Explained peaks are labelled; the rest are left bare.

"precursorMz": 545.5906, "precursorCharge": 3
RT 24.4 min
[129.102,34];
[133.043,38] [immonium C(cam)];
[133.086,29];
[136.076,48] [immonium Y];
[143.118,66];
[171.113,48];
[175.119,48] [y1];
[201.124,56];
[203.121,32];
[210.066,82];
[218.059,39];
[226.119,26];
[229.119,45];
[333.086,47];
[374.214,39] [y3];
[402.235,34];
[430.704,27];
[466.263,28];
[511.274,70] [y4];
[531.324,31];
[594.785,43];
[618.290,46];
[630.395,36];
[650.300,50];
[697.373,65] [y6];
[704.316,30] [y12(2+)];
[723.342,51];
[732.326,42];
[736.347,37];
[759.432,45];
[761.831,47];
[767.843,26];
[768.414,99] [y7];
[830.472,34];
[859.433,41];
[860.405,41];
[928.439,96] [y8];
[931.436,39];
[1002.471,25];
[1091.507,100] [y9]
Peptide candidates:
1. INGC[Carbamidomethyl]VYC[Carbamidomethyl]ASVHAQR: 99%
Modified residues: carbamidomethylation on C4 and carbamidomethylation on C7
Theoretical neutral mass: 1633.7453 Da
Mass error: +2.8 ppm
Explained intensity: 34%
Cleavages seen: 8 of 13
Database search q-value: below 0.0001

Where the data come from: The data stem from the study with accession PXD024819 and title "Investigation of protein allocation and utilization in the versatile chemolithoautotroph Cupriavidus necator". This one is from Cupriavidus necator H16. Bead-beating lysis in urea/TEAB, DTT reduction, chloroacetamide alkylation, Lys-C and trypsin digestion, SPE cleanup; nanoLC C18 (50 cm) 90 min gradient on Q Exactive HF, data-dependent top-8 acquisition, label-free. The sample: strain: H16 (DSM 428); genome: GCA_000009285.2; material: whole cells; setting: chemostat steady state; medium: minimal medium, ammonium limitation (fructose carbon source); dilution rate: 0.25 per hour. The digesting enzyme was trypsin. Acquisition: HCD on Q Exactive HF.